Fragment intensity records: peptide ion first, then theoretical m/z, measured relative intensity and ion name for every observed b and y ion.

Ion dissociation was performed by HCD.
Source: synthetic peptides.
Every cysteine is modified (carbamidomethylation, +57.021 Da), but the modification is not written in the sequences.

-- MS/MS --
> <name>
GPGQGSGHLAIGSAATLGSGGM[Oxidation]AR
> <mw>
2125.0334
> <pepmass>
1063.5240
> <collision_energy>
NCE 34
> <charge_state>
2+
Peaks
(175.119,405) y_1;
(651.288,212) y_7;
(678.295,512) b_8;
(764.372,206) y_8;
(791.379,815) b_9;
(862.417,762) b_10;
(865.420,205) y_9;
(865.436,205) y_19(2+);
(975.501,741) b_11;
(1151.547,999) y_13;
(1264.631,449) y_14;
(1335.669,587) y_15;
(1448.753,286) y_16

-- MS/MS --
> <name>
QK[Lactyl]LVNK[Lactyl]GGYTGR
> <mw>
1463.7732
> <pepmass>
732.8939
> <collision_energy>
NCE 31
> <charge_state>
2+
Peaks
(175.119,223) y_1;
(232.140,227) y_2;
(329.182,574) b_2;
(333.188,184) y_3;
(405.709,19) y_7(2+);
(428.250,11) b_6(2+);
(442.266,505) b_3;
(462.730,72) y_8(2+);
(485.272,7) b_8(2+);
(496.251,78) y_4;
(512.265,19) y_9(2+);
(541.334,50) b_4;
(553.273,199) y_5;
(568.807,38) y_10(2+);
(610.294,889) y_6;
(668.865,7) y_11(2+);
(810.410,336) y_7;
(912.515,2) b_7;
(924.453,999) y_8;
(1023.522,723) y_9;
(1132.600,3) b_9;
(1136.606,782) y_10;
(1290.669,7) b_11;
(1336.722,14) y_11

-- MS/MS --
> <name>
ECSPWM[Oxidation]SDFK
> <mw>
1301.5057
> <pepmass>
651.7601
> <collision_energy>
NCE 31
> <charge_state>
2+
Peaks
(147.113,968) y_1;
(294.181,999) y_2;
(377.113,4) b_3;
(409.208,156) y_3;
(415.181,84) y_6(2+);
(463.707,573) y_7(2+);
(496.240,710) y_4;
(507.223,224) y_8(2+);
(643.276,815) y_5;
(829.355,445) y_6;
(926.408,923) y_7;
(1013.440,432) y_8

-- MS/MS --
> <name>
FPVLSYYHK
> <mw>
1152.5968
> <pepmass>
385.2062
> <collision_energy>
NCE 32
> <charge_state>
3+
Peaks
(142.589,66) y_2(2+);
(147.113,698) y_1;
(224.121,31) y_3(2+);
(245.128,387) b_2;
(284.172,872) y_2;
(305.653,57) y_4(2+);
(344.197,177) b_3;
(405.711,104) y_6(2+);
(447.235,401) y_3;
(455.245,229) y_7(2+);
(457.281,87) b_4;
(503.771,552) y_8(2+);
(610.298,338) y_4;
(697.330,999) y_5;
(810.414,891) y_6;
(909.483,269) y_7

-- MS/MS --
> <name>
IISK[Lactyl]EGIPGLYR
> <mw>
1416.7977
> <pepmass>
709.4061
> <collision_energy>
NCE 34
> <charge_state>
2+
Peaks
(175.119,151) y_1;
(227.175,165) b_2;
(314.207,38) b_3;
(338.182,50) y_2;
(451.266,14) y_3;
(484.277,6) b_9(2+);
(508.288,36) y_4;
(514.324,12) b_4;
(552.806,15) y_9(2+);
(596.322,5) y_10(2+);
(605.341,999) y_5;
(643.366,10) b_5;
(700.388,35) b_6;
(718.425,67) y_6;
(775.446,610) y_7;
(813.472,9) b_7;
(904.489,584) y_8;
(1104.605,163) y_9;
(1191.637,902) y_10;
(1304.721,44) y_11

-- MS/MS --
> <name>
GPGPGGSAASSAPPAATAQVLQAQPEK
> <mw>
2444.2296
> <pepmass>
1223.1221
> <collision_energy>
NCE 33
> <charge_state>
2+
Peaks
(366.177,112) b_5;
(373.208,585) y_3;
(572.304,138) y_5;
(581.268,158) b_8;
(652.305,205) b_9;
(813.446,138) y_7;
(897.406,267) b_12;
(1451.785,174) y_14;
(1548.838,999) y_15;
(1619.875,155) y_16

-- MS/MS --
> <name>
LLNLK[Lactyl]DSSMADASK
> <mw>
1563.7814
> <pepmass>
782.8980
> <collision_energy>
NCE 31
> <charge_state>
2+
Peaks
(147.113,354) y_1;
(227.175,999) b_2;
(234.145,410) y_2;
(305.182,259) y_3;
(341.218,954) b_3;
(355.163,38) y_7(2+);
(420.209,254) y_4;
(454.302,136) b_4;
(491.246,43) y_5;
(556.250,38) y_10(2+);
(612.792,85) y_11(2+);
(622.286,110) y_6;
(709.319,99) y_7;
(769.445,33) b_6;
(796.351,451) y_8;
(856.477,9) b_7;
(911.378,849) y_9;
(1111.494,672) y_10;
(1224.578,385) y_11;
(1338.621,85) y_12

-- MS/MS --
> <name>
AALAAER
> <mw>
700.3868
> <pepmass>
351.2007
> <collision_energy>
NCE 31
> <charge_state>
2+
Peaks
(143.081,283) b_2;
(175.119,386) y_1;
(223.622,2) y_4(2+);
(256.166,122) b_3;
(280.164,74) y_5(2+);
(304.162,50) y_2;
(315.682,7) y_6(2+);
(327.203,15) b_4;
(375.199,373) y_3;
(398.240,3) b_5;
(446.236,999) y_4;
(527.282,8) b_6;
(559.320,758) y_5;
(630.357,111) y_6

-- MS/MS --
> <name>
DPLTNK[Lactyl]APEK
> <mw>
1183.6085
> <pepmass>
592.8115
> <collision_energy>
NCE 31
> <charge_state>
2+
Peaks
(147.113,218) y_1;
(213.087,770) b_2;
(276.155,85) y_2;
(326.171,304) b_3;
(371.193,44) b_6(2+);
(373.208,930) y_3;
(379.706,11) y_6(2+);
(406.711,22) b_7(2+);
(427.219,136) b_4;
(430.230,16) y_7(2+);
(444.245,401) y_4;
(455.237,11) b_8(2+);
(486.772,42) y_8(2+);
(535.298,231) y_9(2+);
(541.262,2) b_5;
(644.361,216) y_5;
(741.378,75) b_6;
(758.404,548) y_6;
(812.415,101) b_7;
(859.452,999) y_7;
(972.536,255) y_8;
(1038.510,22) b_9;
(1069.589,8) y_9

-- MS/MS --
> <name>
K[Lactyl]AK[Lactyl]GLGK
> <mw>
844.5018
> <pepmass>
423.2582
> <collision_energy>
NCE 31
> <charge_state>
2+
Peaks
(147.113,573) y_1;
(204.134,403) y_2;
(272.160,388) b_2;
(287.682,14) y_5(2+);
(317.218,103) y_3;
(323.200,3) y_6(2+);
(374.240,403) y_4;
(472.277,247) b_3;
(529.298,92) b_4;
(574.356,999) y_5;
(642.382,43) b_5;
(645.393,896) y_6;
(699.404,33) b_6

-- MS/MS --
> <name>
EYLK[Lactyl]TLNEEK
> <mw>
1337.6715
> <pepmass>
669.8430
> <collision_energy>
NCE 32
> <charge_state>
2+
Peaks
(147.113,376) y_1;
(276.155,326) y_2;
(293.113,402) b_2;
(405.198,157) y_3;
(406.197,89) b_3;
(410.726,5) b_6(2+);
(467.248,92) y_7(2+);
(467.748,29) b_7(2+);
(519.241,280) y_4;
(523.790,133) y_8(2+);
(606.313,16) b_4;
(632.325,299) y_5;
(707.361,16) b_5;
(733.373,999) y_6;
(933.489,565) y_7;
(934.488,201) b_7;
(1046.573,294) y_8;
(1192.573,7) b_9

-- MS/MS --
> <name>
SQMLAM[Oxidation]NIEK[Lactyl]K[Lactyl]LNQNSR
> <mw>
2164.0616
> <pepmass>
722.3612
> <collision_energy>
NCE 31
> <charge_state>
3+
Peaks
(175.119,614) y_1;
(216.098,326) b_2;
(262.151,455) y_2;
(347.138,139) b_3;
(376.194,41) y_3;
(460.222,23) b_4;
(466.251,8) y_7(2+);
(504.252,129) y_4;
(531.260,82) b_5;
(617.794,228) b_10(2+);
(618.295,398) y_5;
(687.373,999) y_10(2+);
(731.379,310) y_6;
(744.394,14) y_11(2+);
(774.394,15) b_12(2+);
(792.338,8) b_7;
(895.445,177) b_14(2+);
(905.422,12) b_8;
(931.496,118) y_7;
(952.466,15) b_15(2+);
(975.493,91) y_15(2+);
(1034.464,98) b_9;
(1131.612,145) y_8;
(1234.581,65) b_10;
(1260.654,87) y_9;
(1487.781,14) y_11